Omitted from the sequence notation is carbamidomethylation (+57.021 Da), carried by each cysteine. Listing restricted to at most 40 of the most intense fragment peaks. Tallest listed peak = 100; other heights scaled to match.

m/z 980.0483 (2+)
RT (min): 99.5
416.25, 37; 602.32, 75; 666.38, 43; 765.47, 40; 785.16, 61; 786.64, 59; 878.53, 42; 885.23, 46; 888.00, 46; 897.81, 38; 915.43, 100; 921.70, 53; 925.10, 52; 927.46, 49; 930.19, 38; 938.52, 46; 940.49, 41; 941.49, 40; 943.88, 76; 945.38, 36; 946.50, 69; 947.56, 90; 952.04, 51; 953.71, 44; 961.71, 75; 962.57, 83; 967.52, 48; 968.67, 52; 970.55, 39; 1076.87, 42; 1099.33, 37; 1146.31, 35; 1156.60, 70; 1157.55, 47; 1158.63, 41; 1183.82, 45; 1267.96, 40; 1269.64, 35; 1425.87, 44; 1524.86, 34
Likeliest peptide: YDGVVGVLGALEAISVLQR
Confidence in the match: 0.99
Calculated monoisotopic mass: 1958.0837 Da | Matched intensity: 26% | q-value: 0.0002 | Precursor neutral mass: 1958.082 Da | Order not shown by the fragments: Y1-V4, G6-V7, A10-L11, A13-I14, S15-V16, L17-R19
Peak identities: y(8) (915.43) | y(5) (602.32) | y(11) (1156.60) | y(7) (786.64) | y(11) isotope (1157.55) | y(14) (1425.87) | y(10) (1099.33) | y(3) (416.25) | y(12) (1269.64) | y(15) (1524.86)

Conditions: Proteins were subjected to digestion with trypsin. Tandem mass spectra were obtained by CID. The fragment scans are low resolution (about ±0.5 m/z).